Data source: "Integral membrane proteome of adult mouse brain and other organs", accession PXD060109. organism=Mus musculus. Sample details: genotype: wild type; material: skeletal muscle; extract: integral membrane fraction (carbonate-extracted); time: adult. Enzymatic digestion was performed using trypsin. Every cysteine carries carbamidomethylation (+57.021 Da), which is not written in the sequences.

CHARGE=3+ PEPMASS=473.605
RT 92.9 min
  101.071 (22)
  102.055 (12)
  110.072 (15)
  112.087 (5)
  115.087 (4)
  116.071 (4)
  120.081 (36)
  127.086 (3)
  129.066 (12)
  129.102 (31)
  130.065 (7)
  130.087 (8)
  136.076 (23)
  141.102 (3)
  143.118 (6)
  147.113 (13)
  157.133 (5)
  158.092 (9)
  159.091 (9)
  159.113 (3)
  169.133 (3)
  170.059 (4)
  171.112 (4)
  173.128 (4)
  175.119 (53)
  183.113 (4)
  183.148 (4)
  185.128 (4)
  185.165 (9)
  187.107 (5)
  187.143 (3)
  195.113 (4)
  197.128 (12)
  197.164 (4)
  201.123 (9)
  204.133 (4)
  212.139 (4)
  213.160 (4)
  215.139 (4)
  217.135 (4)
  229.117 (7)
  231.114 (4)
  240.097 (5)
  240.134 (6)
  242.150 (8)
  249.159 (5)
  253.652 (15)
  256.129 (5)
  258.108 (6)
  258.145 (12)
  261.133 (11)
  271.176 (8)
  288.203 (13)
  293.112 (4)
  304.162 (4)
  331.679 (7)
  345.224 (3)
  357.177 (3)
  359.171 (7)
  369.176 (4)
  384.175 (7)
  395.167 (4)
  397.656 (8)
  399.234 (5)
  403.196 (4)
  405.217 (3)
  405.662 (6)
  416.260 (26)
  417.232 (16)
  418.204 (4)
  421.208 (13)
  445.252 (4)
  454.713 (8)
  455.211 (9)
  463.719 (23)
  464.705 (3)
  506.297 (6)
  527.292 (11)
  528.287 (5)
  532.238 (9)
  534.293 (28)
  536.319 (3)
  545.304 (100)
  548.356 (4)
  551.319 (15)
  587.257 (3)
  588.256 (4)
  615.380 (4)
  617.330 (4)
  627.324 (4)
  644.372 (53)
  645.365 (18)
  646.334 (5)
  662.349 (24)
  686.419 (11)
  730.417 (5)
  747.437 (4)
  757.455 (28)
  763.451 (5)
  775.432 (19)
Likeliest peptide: KEYIQLVEQLR - confident, 99%
Mods: none; Chemical formula: C64H107N17O19; Theoretical neutral mass: 1417.7929 Da; Bond coverage: 9 of 10; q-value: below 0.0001; Protein: Very low-density lipoprotein receptor (Vldlr, P98156); Organism: Mus musculus; Neutral mass: 1417.793 Da
Peak labels: 101.071 is Q immonium | 102.055 is E immonium | 112.087 is R-NH3 immonium | 136.076 is Y immonium | 158.092 is y1-NH3 | 175.119 is y1 | 185.165 is int LV-CO | 201.123 is int VE-CO | 213.160 is int LV | 229.117 is int VE | 240.097 is int EQ-H2O | 240.134 is b2-H2O | 242.150 is int IQ | 258.108 is int EQ | 258.145 is b2 | 271.176 is y2-NH3 | 288.203 is y2 | 293.112 is int EY | 331.679 is b5++ | 357.177 is int VEQ | 399.234 is y3-NH3 | 403.196 is b3-H2O | 416.260 is y3 | 421.208 is b3 | 506.297 is a4 | 527.292 is y4-H2O | 534.293 is b4 | 545.304 is y4 | 644.372 is y5 | 662.349 is b5 | 747.437 is a6 | 757.455 is y6 | 775.432 is b6